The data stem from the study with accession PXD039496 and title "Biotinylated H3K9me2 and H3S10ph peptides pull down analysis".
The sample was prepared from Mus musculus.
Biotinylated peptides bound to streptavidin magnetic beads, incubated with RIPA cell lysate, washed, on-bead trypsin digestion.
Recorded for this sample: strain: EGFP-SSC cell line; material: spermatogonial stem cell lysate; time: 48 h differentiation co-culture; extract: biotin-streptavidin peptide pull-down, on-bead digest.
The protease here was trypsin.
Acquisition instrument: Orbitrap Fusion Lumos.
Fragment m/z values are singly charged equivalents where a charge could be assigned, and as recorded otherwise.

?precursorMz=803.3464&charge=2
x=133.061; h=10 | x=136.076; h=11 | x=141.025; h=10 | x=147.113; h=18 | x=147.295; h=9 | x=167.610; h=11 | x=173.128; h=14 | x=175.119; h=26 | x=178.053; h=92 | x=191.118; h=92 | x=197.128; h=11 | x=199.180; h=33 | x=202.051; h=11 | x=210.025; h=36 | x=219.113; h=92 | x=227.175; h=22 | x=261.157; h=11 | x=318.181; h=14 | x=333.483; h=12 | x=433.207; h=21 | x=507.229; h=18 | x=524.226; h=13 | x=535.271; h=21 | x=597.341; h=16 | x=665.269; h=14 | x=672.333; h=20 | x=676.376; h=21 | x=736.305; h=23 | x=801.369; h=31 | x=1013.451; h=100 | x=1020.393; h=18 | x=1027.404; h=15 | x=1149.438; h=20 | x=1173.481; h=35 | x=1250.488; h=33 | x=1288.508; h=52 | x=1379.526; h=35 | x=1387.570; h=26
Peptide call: AFVDC(+57.02)PDEHWAMK (firm)
Mods: carbamidomethylation on C5; Precursor error: +1.9 ppm; Cleavages seen: 8 of 12; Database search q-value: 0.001; Source protein: Insulin-like growth factor 2 mRNA-binding protein 1 (Igf2bp1, O88477); Residues: 40-52; Protein's organism: Mus musculus; Termini: one end was not made by the enzyme; Stretches of unproven order: A1-F2, P6-D7, W10-M12
Explained peaks:
147.113 y(1)+
535.271 y(4)+
672.333 y(5)+
801.369 y(6)+
1013.451 y(8)+
507.229 y(8)++
1173.481 y(9)+
1288.508 y(10)+
1387.570 y(11)+
219.113 b(2)+
318.181 b(3)+
433.207 b(4)+
191.118 a(2)+
524.226 internal-EHWA
665.269 internal-PDEHW
736.305 internal-PDEHWA